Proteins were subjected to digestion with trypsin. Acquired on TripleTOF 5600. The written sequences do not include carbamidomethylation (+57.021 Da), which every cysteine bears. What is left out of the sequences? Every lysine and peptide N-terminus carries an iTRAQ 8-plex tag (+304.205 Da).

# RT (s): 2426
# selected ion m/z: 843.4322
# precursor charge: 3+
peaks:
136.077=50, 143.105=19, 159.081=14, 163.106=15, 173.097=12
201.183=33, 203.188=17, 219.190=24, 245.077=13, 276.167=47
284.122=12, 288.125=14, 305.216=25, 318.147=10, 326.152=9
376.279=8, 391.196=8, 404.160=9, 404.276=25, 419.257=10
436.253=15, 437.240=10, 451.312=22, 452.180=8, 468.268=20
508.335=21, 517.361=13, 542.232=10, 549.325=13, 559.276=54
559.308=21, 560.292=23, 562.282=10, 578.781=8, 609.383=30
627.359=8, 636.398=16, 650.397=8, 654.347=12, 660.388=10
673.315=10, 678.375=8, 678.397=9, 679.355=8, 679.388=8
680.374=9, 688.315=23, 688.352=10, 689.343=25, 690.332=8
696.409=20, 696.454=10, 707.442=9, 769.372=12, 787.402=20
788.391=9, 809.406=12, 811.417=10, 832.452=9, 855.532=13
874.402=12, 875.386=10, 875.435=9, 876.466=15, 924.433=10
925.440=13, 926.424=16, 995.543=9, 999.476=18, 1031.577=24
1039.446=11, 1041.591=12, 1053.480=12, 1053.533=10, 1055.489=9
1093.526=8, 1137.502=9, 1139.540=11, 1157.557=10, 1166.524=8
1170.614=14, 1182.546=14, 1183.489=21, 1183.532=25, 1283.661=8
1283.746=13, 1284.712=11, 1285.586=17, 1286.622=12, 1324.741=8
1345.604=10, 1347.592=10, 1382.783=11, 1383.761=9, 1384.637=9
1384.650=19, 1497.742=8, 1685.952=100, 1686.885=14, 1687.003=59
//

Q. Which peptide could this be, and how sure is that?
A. YWDTETGQVISTFSTGK, probability 0.99

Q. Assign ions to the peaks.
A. 136.077 imm. Y; 451.312 y1; 468.268 b1; 508.335 y2; 609.383 y3; 654.347 b2; 678.397 y4-H2O; 679.388 y4-NH3; 696.409 y4; 769.372 b3; 999.476 b5; 1031.577 y7; 1139.540 b7-H2O; 1285.586 b8; 1384.650 b9; 1497.742 b10
Likely interfering peptide: MLEMDEEYQGNVEATGEDFSVEPADTR, charge 4, m/z 842.37; its peaks: 559.276 y5; 678.375 b3; 688.315 y6; 809.406 b4; 924.433 b5; 1053.480 b6